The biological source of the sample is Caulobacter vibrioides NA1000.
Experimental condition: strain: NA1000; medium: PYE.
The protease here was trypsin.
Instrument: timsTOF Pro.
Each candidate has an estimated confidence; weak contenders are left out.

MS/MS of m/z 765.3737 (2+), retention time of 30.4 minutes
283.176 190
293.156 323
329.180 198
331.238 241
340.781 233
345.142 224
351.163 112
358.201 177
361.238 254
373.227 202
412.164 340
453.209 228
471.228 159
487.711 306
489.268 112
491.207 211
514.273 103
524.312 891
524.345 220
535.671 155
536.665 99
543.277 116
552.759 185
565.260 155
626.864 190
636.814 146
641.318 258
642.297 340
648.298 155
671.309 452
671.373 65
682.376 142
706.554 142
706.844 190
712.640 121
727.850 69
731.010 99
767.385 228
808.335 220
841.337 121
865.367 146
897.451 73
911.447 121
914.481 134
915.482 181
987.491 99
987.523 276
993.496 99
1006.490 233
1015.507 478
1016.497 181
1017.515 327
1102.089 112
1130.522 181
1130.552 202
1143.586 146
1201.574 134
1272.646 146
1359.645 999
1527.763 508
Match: AVSAADTDQFYLTK (confident)
PTMs: none
Mass error: -5.3 ppm
Backbone bonds with an ion: 8 of 13
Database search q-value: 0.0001
Protein match: Cytochrome bo(3) ubiquinol oxidase subunit 3 (qoxC, A0A0H3C8B9)
Taxon: Caulobacter vibrioides
Measured neutral mass: 1528.733 Da
Labelled peaks:
  1359.65 y12
  524.31 y4
  1015.51 y8
  671.31 y12-H2O(2+)
  361.24 y3
  345.14 int(TDQ)
  329.18 b4
  1130.52 y9
  636.81 y11(2+)
  1201.57 y10
  897.45 y7-NH3
  671.37 y5